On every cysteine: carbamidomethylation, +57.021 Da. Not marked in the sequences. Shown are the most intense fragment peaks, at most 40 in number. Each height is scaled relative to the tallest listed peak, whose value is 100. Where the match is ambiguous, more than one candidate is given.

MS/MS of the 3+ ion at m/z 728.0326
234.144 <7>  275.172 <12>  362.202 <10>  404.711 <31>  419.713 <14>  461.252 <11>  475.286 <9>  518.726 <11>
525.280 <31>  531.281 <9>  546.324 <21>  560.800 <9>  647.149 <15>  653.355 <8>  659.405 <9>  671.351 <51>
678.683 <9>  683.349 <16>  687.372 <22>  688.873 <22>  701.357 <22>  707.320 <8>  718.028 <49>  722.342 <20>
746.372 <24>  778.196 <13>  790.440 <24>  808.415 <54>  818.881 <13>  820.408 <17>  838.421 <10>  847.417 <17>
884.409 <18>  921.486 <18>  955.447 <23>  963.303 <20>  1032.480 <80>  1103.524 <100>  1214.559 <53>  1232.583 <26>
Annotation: 546.324 (y5); 671.351 (b5); 808.415 (b6 +H); 404.711 (b6++); 921.486 (b7 +I); 461.252 (b7++); 525.280 (b8++ +Q); 560.800 (b9++ +A); 818.881 (b14++); 653.355 (b5-H2O)
Best hit: (ac)-MREIVHIQAGQCGNQIGTK
Estimated confidence: 35%
Neutral mass: 2181.076 Da

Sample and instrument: This one is from Bos taurus. Sample details: material: purified brain tubulin; treatment: none (purified tubulin). The enzyme used for digestion was trypsin. Recorded on Q Exactive HF.